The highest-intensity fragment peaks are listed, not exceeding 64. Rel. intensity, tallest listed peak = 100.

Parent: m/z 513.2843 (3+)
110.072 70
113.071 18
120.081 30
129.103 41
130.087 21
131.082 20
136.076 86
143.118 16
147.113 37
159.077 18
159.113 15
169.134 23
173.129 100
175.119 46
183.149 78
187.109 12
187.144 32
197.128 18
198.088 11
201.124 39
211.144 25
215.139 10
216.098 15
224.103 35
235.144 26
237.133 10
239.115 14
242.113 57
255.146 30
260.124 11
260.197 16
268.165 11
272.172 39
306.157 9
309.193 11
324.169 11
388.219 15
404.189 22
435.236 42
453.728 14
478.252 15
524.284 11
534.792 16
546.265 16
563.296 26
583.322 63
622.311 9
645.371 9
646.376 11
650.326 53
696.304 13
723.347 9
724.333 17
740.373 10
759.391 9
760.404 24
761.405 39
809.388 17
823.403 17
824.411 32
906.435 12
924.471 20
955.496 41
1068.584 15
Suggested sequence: ASTLPLGSSNHNVIK
Reliability: almost certain
Mods: none | Formula: C66H112N20O22 | Intensity explained: 27% | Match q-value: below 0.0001 | Precursor neutral mass: 1536.831 Da | Residues whose order the peaks leave open: A1-S2, G7-V13
Ion assignments:
110.072: imm. H
129.103: y1-H2O
130.087: y1-NH3
131.082: a2
147.113: y1
159.077: b2
242.113: b3-H2O
260.124: b3
260.197: y2
268.165: int(PLG)
478.252: y9++
534.792: y10++
583.322: y11++
955.496: y9
1068.584: y10
Probably mixed in: VSVHTFSQSQYPR/3 at m/z 512.59, with y1 175.119, b2 187.109, y2 272.172, y3 435.236, b5 524.284, y4 563.296, y5 650.326

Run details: The runs appear to be proteomic (1 µg total) injections of what may be sand samples, possibly extracted with acetic acid. They fall into two groups (e1 and e2) with three runs each. Apparently 1 µg total protein injected on a Q Exactive with a 12 cm column at room temperature; acetic acid may have been used in extraction. Proteolytic enzyme: trypsin. Fragmentation: HCD.